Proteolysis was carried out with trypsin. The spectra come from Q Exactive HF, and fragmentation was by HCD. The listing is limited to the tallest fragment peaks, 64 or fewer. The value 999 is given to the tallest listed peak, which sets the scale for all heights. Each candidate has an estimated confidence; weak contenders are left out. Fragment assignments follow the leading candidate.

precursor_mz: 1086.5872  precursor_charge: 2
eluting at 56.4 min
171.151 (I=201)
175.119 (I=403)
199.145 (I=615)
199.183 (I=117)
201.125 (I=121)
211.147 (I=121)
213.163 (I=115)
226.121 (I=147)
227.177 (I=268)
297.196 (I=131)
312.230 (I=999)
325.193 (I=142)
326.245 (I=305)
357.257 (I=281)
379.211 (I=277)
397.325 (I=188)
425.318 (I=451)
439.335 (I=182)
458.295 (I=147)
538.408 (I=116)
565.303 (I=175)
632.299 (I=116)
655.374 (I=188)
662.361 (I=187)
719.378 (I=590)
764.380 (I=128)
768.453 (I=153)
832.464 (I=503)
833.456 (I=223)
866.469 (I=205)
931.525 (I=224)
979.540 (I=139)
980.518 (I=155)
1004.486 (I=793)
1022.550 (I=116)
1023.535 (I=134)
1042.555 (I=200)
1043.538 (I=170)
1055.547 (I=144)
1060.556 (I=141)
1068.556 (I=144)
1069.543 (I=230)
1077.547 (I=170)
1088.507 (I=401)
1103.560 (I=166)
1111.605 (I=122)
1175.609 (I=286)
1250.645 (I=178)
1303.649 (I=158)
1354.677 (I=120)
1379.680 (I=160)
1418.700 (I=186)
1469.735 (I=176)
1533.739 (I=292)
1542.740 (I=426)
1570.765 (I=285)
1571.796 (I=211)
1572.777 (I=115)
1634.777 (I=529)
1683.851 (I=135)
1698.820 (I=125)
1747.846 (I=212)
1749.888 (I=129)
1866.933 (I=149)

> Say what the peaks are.
357.257 [y(3) +PLK], 458.295 [y(4) +T], 662.361 [y(6) +GM[+15.9949]], 719.378 [y(7) +G], 832.464 [y(8) +L], 931.525 [y(9) +V], 1060.556 [y(10) +E], 1175.609 [y(11) +D], 1303.649 [y(12) +Q], 1418.700 [y(13) +D], 1533.739 [y(14) +D], 1634.777 [y(15) +T], 1747.846 [y(16) +L], 199.145 [b(2) +VV], 312.230 [b(3) +L], 425.318 [b(4) +L], 538.408 [b(5) +L], 1042.555 [y(10)-H2O], 1043.538 [y(10)-NH3], 1111.605 [y(11)-CH4SO], 1570.765 [y(15)-CH4SO], 1683.851 [y(16)-CH4SO], 979.540 [b(9)-H2O], 980.518 [b(9)-NH3], 171.151 [a(2)], 199.183 [int LL-CO], 211.147 [int PL], 213.163 [int VL], 227.177 [int LL], 326.245 [int VLL]

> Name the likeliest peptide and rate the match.
VVLLLTDDQDEVLGGM[+15.9949]TPLK - very high, 99%

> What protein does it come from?
N-acetylglucosamine-6-sulfatase (GNS, P15586), residues 49 to 68.